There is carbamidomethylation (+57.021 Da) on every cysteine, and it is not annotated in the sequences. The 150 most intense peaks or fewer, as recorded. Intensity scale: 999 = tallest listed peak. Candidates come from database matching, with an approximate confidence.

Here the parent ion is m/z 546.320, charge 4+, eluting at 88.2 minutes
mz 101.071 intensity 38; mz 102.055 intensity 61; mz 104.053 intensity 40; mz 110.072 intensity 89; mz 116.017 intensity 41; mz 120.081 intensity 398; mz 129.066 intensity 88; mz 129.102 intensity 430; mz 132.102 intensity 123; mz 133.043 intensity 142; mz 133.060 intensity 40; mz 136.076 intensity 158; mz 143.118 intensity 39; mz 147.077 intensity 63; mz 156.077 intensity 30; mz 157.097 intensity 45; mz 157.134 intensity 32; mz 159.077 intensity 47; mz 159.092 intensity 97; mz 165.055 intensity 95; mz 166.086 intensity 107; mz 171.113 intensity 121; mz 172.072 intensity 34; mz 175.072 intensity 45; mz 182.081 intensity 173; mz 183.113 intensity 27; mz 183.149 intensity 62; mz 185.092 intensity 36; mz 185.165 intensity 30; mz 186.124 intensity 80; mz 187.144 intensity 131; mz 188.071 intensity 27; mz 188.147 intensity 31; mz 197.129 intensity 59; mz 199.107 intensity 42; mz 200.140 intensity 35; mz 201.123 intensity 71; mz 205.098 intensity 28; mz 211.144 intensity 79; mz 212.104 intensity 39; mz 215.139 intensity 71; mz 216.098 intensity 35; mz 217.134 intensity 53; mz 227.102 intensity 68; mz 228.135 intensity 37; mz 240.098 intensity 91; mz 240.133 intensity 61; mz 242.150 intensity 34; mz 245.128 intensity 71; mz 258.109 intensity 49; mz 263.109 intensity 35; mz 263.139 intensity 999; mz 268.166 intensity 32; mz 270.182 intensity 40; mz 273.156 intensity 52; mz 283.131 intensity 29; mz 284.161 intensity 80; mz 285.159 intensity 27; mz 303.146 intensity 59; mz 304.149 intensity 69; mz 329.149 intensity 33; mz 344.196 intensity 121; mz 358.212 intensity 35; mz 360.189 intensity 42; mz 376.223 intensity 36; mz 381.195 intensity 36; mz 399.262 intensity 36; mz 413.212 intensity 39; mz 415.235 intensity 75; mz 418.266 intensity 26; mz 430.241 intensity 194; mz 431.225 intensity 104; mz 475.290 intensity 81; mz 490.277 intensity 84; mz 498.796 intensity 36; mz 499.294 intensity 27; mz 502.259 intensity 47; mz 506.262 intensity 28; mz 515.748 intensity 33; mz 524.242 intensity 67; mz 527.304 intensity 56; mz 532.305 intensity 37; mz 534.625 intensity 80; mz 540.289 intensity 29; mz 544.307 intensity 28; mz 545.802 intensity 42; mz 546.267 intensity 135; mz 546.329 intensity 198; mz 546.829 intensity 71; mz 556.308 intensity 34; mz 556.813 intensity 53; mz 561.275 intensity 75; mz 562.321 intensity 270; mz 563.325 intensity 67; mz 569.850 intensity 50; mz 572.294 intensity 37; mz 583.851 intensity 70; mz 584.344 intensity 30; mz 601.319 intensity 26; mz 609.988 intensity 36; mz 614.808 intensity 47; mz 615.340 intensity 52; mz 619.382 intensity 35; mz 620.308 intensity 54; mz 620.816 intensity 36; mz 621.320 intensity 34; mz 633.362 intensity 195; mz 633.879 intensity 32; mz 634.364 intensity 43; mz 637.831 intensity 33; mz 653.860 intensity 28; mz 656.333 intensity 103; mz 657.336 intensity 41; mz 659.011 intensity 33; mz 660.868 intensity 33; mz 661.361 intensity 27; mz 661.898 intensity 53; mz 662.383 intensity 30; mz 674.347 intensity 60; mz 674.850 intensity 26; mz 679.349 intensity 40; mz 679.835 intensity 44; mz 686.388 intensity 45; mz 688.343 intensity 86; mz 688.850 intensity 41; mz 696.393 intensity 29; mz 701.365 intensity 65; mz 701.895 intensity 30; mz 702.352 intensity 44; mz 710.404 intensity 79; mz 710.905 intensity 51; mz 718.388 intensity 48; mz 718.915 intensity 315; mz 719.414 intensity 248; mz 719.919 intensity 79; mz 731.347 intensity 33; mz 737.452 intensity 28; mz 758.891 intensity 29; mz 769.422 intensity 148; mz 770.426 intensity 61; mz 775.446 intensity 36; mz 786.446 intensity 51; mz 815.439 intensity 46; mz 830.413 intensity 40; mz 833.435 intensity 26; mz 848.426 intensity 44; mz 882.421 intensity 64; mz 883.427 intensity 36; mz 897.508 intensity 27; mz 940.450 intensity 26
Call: SRSVPELKVGIVGNLASGKSAL (very high)
Mods: none | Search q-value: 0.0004 | Species: Homo sapiens | Stretches of unproven order: S1-V4, P5-E6, G10-I11, V12-G13, K19-A21
Ion assignments:
ion	m/z
y1	132.102
y4	418.266
y5	475.290
y6	562.321
y7	633.362
b4	430.241
b6	656.333
b7	769.422
b8	897.508
b9²⁺	498.796
b11²⁺	583.851
b13²⁺	661.898
b14²⁺	718.915
y4-NH3²⁺	201.123
y6-H2O	544.307
y7-H2O	615.340
y12-NH3²⁺	556.813
b4-NH3	413.212
b9-NH3²⁺	490.277
b14-NH3²⁺	710.404
int(ASG)	216.098
int(VGI)	270.182
int(SGK)	273.156
int(SVP)	284.161
int(GNL)	285.159
int(ASGK)	344.196
int(SGKS)	360.189
imm(E)	102.055
b9²⁺ iso1	499.294
y6 iso1	563.325
y7 iso1	634.364
b6 iso1	657.336
b14-NH3²⁺ iso1	710.905
b14²⁺ iso1	719.414
b14²⁺ iso2	719.919
b7 iso1	770.426

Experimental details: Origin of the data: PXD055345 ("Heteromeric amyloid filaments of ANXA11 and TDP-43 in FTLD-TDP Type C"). The specimen is from Homo sapiens. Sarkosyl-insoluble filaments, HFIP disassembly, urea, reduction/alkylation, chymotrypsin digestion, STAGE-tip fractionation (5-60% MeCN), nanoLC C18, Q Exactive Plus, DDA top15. Conditions of this sample: material: prefrontal cortex, sarkosyl-insoluble filament extract; clinical group: FTLD-TDP type C; extract: sarkosyl-insoluble, chymotrypsin digest; fraction: 3. The protease used was chymotrypsin. Instrument = Q Exactive Plus; fragmentation = HCD.